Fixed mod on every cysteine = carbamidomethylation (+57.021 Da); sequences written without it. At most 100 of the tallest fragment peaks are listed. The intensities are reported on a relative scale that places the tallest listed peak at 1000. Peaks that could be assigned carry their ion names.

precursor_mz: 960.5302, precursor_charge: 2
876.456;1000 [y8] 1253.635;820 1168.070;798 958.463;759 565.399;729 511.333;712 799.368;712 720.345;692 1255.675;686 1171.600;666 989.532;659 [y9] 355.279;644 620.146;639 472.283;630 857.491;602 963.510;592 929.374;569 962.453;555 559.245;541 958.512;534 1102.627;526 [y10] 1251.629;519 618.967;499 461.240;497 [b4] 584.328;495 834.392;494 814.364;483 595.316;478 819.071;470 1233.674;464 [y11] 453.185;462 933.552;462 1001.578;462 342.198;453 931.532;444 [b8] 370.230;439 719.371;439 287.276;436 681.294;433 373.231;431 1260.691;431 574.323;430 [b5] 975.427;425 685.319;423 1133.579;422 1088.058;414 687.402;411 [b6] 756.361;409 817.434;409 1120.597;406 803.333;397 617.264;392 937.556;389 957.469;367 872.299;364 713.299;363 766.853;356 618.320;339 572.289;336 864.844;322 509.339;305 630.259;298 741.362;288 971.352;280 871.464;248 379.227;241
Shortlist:
* [Delta:H(2)C(2)]-TLYGLLMLLPQQSAAFK, probability 0.40

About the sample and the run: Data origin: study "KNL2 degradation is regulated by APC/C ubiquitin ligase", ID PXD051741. The sample originates from Arabidopsis thaliana. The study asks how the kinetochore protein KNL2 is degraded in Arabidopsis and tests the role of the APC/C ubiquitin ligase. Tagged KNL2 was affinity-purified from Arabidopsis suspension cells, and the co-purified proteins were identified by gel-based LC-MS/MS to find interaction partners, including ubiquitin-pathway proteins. Recorded for this sample: extract: IgG bead affinity purification, in-gel tryptic digest. Proteolysis: trypsin. Spectrometer: maXis.